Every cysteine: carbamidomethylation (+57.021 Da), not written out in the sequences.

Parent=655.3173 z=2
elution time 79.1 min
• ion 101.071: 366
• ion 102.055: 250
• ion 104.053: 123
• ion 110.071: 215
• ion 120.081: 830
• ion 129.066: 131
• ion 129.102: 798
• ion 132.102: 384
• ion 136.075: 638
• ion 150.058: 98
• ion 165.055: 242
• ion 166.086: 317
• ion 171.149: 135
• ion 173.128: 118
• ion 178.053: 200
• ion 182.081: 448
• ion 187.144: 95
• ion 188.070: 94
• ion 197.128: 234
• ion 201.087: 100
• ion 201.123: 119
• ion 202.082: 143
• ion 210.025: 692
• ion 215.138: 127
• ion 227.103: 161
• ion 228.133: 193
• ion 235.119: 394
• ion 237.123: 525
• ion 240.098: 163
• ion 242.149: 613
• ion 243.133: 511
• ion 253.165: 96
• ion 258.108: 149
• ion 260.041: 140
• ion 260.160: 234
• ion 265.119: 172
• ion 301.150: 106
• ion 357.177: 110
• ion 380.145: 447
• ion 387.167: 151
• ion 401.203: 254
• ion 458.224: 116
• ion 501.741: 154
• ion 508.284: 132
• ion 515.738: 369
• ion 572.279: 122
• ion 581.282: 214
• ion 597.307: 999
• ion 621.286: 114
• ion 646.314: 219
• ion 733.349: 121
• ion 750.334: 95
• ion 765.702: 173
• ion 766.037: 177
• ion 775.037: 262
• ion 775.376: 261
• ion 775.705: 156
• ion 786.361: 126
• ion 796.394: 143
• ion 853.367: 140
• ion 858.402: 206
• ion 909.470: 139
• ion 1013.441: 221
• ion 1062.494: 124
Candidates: {"TYDLQESNVQL": "secure"}
Modified residues: none
Molecular formula: C56H88N14O22
Share of listed intensity explained: 30%
Cleavages seen: 6 of 10
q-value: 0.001
Measured neutral mass: 1308.620 Da
Residues the ladder does not order: T1-Y2, L4-Q5, S7-V9
Interpreted peaks: 136.075 immonium Y, 242.149 y2-H2O, 237.123 a2, 243.133 y2-NH3, 380.145 b3, 132.102 y1, 101.071 immonium Q, 102.055 immonium E, 260.160 y2, 646.314 parent-H2O 2+, 265.119 b2, 458.224 internal LQES, 621.286 b5, 357.177 internal DLQ, 301.150 internal SNV, 750.334 b6

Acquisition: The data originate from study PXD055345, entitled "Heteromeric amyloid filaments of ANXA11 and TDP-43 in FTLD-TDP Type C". The sample derives from Homo sapiens. Conditions of this sample: material: prefrontal cortex, sarkosyl-insoluble filament extract; clinical group: FTLD-TDP type C; extract: sarkosyl-insoluble, chymotrypsin digest; fraction: 1. Enzyme: chymotrypsin. The mass spectrometer used was Q Exactive Plus, with HCD as the fragmentation method.